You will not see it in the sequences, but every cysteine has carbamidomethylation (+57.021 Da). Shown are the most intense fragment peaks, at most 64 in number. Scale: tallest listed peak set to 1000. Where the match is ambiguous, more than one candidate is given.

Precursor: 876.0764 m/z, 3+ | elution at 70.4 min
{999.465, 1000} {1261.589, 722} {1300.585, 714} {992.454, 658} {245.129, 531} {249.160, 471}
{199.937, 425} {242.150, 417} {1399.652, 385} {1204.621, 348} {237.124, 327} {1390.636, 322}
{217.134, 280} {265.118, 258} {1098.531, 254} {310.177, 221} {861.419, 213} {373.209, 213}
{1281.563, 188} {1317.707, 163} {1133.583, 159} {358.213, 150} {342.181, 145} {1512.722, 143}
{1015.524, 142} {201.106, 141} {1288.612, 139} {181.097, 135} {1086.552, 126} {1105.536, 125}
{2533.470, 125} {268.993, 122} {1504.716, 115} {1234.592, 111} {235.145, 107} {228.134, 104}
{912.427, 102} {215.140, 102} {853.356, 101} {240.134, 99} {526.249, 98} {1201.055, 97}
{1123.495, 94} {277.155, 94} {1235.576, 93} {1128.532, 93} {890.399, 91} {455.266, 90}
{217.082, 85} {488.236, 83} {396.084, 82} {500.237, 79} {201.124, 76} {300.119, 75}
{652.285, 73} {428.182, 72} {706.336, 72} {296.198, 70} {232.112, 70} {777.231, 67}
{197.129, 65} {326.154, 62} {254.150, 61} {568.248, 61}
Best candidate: MPPFLYGGEMIEYVSEEKSEYK
Assignment confidence: 0.90
Runners-up: none
Precursor mass error: +2.1 ppm | Order taken from the database: M1-P3, F4-E9, E16-K18, S19-E20, Y21-K22
Annotated peaks:
y2	310.177
y4	526.249
y7	912.427
y8	999.465
y8^2+	500.237
y9	1098.531
y10	1261.589
y11	1390.636
b3	326.154
b9	992.454
b10	1123.495
a2	201.106
PPF internal	342.181
PFL internal	358.213
PPFL internal	455.266

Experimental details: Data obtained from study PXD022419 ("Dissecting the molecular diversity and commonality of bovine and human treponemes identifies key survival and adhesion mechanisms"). Peptides were produced with trypsin as the protease. The measurements were made on Q Exactive.